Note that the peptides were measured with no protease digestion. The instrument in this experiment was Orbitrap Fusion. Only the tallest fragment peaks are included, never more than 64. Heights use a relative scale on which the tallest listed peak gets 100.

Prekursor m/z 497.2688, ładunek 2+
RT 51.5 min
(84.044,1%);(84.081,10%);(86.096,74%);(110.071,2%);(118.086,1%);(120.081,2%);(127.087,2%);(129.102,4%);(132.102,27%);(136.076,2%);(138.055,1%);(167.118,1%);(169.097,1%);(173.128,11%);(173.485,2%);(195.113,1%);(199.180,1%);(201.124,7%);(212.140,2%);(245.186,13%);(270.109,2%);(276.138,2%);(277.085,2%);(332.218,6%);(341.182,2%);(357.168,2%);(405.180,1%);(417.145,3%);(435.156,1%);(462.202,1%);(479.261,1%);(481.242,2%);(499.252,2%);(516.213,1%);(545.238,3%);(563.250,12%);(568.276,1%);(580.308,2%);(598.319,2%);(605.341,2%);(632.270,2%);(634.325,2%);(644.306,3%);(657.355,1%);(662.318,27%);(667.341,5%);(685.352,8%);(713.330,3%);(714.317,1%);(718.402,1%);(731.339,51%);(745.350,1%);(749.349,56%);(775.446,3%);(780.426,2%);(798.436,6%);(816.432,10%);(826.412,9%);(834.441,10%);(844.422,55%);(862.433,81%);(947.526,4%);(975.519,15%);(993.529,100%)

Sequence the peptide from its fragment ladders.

The 2+ precursor at m/z 497.2688 corresponds to a neutral mass of 992.523 Da.

y series (read from the C-terminus; start 19.018, water plus a proton):
y1 132.102: +113.084 = L/I
y2 245.186: +113.084 = L/I
y3 332.218: +87.032 = S
y(n) 718.402: +386.184 = a stretch that the mass alone does not identify
MH+ exceeds the last y ion by 275.13, corresponding to maybe F + Q, or K + M(+15.99); order not shown

b ions read from the N-terminal end; the starting point is a proton (1.007):
b2 276.138: +275.131 = maybe F + Q, or K + M(+15.99); order not shown
b3 405.180: +129.042 = E
b4 462.202: +57.022 = G
b5 563.250: +101.048 = T
b6 662.318: +99.068 = V
b7 749.349: +87.031 = S
b8 862.433: +113.084 = L/I
Between the last b ion and the whole peptide (MH+ - H2O): 113.09 = L/I

These singly charged ions give only part of the sequence: [gap 275.131]EGTVSLL. L is written for L/I.

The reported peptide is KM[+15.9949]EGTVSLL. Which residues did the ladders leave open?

KM[+15.9949] weighs 275.130, for the gap of 275.131.
The peptide's calculated mass is 992.521 Da.

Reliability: 0.99
Peak labels:
mz,ion
84.04,immonium E-18
84.08,immonium K-17
86.10,immonium L/I
132.10,y1
173.13,int. TV-28
201.12,int. TV
212.14,b2-64
245.19,y2
276.14,b2
277.09,int. M[+15.9949]E
332.22,y3
341.18,b3-64
405.18,b3
435.16,int. M[+15.9949]EGT
462.20,b4
499.25,b5-64
545.24,b5-18
563.25,b5
598.32,b6-64
634.33,a6
644.31,b6-18
662.32,b6
685.35,b7-64
718.40,y7
731.34,b7-18
749.35,b7
798.44,b8-64
834.44,a8
844.42,b8-18
862.43,b8
993.53,precursor